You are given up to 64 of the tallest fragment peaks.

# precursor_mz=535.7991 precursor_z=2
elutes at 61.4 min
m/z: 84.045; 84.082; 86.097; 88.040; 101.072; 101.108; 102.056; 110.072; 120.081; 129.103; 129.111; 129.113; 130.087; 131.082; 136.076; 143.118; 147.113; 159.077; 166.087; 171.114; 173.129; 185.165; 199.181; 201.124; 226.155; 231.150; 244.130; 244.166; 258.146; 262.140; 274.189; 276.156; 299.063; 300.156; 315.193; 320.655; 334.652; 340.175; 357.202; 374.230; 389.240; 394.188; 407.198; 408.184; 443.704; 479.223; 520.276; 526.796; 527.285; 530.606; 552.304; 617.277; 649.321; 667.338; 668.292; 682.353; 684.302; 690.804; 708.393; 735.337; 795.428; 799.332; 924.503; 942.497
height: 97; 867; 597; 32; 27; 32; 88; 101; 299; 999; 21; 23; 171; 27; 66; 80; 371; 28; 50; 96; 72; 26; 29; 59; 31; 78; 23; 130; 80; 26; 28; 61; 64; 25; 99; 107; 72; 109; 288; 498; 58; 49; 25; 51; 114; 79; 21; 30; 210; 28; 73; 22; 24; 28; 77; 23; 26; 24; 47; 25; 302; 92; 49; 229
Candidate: KFSGVYLEK
Estimated probability: 99%
Elemental formula: C51H79N11O14; Theoretical neutral mass: 1069.5808 Da; Share of listed intensity explained: 58%; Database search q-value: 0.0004; Organism: Mus musculus; Residues the ladder does not order: F2-S3, G4-V5
What each peak is: 147.113: y1, 276.156: y2, 389.240: y3, 552.304: y4, 708.393: y6, 942.497: y8, 682.353: b6, 129.103: y1-H2O, 130.087: y1-NH3, 258.146: y2-H2O, 101.108: a1, 526.796: p-H2O²⁺, 527.285: p-NH3²⁺, 244.130: int. SGV, 84.045: Imm-E-H2O, 84.082: Imm-K-NH3, 86.097: Imm-L/I, 102.056: Imm-E, 120.081: Imm-F, 136.076: Imm-Y

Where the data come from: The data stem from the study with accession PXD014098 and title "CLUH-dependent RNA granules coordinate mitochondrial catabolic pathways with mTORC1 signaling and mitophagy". The sample material stems from Mus musculus. Experimental condition: material: primary hepatocytes; genotype: liver-specific Cluh knockout. The digest was prepared with trypsin. Fragmentation: HCD; instrument: Q Exactive.